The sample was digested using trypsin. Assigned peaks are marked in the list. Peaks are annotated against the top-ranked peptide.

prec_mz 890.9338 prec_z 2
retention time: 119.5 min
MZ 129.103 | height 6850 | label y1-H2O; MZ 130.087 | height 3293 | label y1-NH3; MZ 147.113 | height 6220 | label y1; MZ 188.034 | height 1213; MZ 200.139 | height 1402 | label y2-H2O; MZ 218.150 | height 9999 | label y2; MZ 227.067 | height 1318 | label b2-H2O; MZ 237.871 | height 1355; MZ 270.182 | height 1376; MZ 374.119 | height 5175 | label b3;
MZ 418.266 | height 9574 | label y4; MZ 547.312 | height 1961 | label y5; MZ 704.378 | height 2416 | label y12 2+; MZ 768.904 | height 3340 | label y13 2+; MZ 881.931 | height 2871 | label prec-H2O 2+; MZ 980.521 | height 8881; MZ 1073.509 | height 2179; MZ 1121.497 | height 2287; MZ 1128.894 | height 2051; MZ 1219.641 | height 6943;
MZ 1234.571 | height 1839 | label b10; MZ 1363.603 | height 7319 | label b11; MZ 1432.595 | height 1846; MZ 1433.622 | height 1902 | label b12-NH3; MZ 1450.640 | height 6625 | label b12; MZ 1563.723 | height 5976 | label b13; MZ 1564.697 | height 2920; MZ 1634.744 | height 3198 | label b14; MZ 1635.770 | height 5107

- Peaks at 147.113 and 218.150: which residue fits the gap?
  Delta = 71.037; match: alanine (A) (residue mass 71.037).

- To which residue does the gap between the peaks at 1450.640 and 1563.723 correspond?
  Difference 113.083, in line with leucine or isoleucine (L/I) (residue mass 113.084).

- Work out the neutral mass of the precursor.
  (m/z − 1.00728) × 2 = 1779.853 Da.

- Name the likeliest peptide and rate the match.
  EDEYPRETTLESLAK - firm, 99%

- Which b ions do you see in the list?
  b3, b10, b11, b12, b13 and b14.

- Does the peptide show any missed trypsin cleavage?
  The enzyme failed to cut after R6, giving a count of 1.